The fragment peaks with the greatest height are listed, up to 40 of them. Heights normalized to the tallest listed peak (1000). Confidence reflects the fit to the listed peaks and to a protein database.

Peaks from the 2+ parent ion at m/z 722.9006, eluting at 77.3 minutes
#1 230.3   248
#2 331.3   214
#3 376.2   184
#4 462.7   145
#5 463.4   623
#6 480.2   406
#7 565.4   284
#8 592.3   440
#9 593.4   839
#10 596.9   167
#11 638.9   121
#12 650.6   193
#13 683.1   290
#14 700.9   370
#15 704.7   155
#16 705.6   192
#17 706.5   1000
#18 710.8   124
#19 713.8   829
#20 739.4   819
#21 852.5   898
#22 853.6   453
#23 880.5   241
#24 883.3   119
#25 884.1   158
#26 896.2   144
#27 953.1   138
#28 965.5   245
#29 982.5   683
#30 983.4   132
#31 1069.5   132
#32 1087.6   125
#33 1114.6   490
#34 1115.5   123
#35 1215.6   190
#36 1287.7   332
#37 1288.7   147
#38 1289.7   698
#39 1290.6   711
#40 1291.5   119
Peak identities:
b1: 331.3
y1: 376.2
y2: 463.4
b2: 480.2
a3: 565.4
y3: 592.3
b3: 593.4
b4: 706.5
precursor-H2O 2+: 713.8
y4: 739.4
y5: 852.5
y6: 965.5
b6: 982.5
b6 13C: 983.4
b7: 1069.5
y7: 1114.6
y7 13C: 1115.5
Top candidate: [TMT6plex]-TC[Methylthio]ILFESK[TMT6plex] (99%)
Modified residues: a TMT 6/10/11-plex tag on the N-terminus, methylthio (MMTS) blocking on C2 and a TMT 6/10/11-plex tag on K8; Precursor error: -0.3 ppm; Protein: E3 ubiquitin-protein ligase DTX3L (DTX3L, Q8TDB6); Organism: Homo sapiens; Precursor neutral mass: 1443.787 Da; Residues whose order the peaks leave open: none

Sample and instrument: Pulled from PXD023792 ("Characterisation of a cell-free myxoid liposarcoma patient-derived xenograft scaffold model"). The biological source of the sample is Homo sapiens. Conditions of this sample: material: decellularised tumour scaffold; clinical group: myxoid liposarcoma. Proteins were digested with trypsin. The mass spectrometer used was Orbitrap Fusion, with CID as the fragmentation method. MS2 resolution: low (0.5 m/z tolerance).